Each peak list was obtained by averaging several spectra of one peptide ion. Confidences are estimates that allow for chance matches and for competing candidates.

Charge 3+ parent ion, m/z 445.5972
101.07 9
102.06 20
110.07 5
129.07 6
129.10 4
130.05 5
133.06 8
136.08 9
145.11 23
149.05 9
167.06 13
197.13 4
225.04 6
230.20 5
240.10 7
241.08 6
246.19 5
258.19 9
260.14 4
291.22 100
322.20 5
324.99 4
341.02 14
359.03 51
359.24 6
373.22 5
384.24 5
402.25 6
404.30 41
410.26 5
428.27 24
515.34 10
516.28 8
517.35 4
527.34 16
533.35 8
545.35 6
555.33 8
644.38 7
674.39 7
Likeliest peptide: (itraq4)-ITSVEQEIK(itraq4)
Confidence in the match: very high, 99%
Formula: C53[13C]6H103N13[15N]2O19 | Matched intensity: 60% | Stretches of unproven order: S3-V4
Ion assignments: 291.22 [y1+], 404.30 [y2+], 428.27 [b3-H2O+], 145.11 [cleaved tag], 102.06 [E immonium], 527.34 [b4-H2O+], 515.34 [y3-H2O+], 258.19 [b1+], 101.07 [Q immonium], 533.35 [y3+], 644.38 [y4-NH3+], 674.39 [b5+], 545.35 [b4+], 359.24 [b2+], 230.20 [a1+], 322.20 [y4-H2O++], 517.35 [a4+]

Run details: Taxon: Plasmodium falciparum. Fragmentation mode: HCD.